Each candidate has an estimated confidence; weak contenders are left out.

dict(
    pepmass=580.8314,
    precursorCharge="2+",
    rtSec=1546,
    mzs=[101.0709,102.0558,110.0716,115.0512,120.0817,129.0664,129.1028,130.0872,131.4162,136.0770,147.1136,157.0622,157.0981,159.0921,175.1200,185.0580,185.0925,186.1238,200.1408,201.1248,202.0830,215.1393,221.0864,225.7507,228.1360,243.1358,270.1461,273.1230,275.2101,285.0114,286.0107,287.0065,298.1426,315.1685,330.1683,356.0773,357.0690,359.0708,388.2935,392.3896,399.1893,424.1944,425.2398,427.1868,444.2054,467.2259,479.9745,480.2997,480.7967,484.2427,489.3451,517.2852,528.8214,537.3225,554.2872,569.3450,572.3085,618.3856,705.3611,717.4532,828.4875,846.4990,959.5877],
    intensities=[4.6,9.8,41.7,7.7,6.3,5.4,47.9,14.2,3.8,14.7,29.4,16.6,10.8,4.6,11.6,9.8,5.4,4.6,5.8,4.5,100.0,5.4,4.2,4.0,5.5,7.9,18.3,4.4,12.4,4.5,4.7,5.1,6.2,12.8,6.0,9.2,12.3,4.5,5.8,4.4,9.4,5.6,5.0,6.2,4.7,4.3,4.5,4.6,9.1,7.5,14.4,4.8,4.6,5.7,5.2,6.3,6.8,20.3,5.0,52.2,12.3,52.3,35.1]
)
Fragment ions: {"147.1136": "y1+", "275.2101": "y2+", "388.2935": "y3+", "489.3451": "y4+", "618.3856": "y5+", "717.4532": "y6+", "846.4990": "y7+", "959.5877": "y8+", "480.2997": "y8++", "537.3225": "y9++", "202.0830": "b2+", "315.1685": "b3+", "444.2054": "b4+", "129.1028": "y1-H2O+", "130.0872": "y1-NH3+", "828.4875": "y7-H2O+", "185.0580": "b2-NH3+", "298.1426": "b3-NH3+", "427.1868": "b4-NH3+", "572.3085": "p-NH3++", "200.1408": "NL-CO internal", "215.1393": "TL internal", "228.1360": "NL internal", "243.1358": "LE internal", "330.1683": "VET internal", "102.0558": "imm(E)"}
Peptide: SNLEVETLKK [firm]
Mods: none
Molecular formula: C50H89N13O18
Calculated monoisotopic mass: 1159.6449 Da
Precursor error: +2.9 ppm
Bonds covered: 9 of 9
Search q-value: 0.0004

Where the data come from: The origin of the sample is Saccharomyces cerevisiae. The sample: material: mitochondria; genotype: wild type; method: Orbitrap Exploris 480, DDA positive mode. The digestion used trypsin. Fragmentation = HCD.